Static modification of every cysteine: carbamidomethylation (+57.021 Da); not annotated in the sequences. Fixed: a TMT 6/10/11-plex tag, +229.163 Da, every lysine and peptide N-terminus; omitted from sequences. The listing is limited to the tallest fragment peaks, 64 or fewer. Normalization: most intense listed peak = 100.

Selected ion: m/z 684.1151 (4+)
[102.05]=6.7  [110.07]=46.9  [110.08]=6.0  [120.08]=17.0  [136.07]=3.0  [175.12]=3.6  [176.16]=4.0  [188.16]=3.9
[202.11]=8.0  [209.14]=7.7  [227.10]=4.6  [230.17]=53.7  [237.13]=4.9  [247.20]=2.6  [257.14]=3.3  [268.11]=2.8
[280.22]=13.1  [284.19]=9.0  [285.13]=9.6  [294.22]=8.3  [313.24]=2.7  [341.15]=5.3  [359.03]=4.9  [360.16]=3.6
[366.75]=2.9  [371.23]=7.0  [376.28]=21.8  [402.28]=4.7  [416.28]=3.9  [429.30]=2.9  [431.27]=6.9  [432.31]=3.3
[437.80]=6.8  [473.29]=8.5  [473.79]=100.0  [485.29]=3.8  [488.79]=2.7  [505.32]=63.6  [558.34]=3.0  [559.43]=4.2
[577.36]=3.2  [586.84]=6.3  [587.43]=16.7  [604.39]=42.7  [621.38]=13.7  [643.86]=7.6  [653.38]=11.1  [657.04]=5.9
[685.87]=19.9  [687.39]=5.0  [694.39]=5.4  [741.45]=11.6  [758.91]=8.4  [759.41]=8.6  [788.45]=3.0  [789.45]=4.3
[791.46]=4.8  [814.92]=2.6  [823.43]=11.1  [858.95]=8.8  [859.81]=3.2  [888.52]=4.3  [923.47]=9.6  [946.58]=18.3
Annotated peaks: none made
Peptide matches: not identified

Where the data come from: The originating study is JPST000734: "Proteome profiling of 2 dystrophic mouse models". The material is from Mus musculus. Experimental condition: strain: C57BL/6 background; material: tibialis anterior muscle; health: mixed: healthy and Duchenne muscular dystrophy models; time: 16 weeks of age; multiplexed genotypes: wild type, mdx, mdx52 (3 mice each); fraction: IEF fraction 61. The proteins underwent trypsin digestion. Tandem mass spectra were obtained on Q Exactive by means of HCD fragmentation.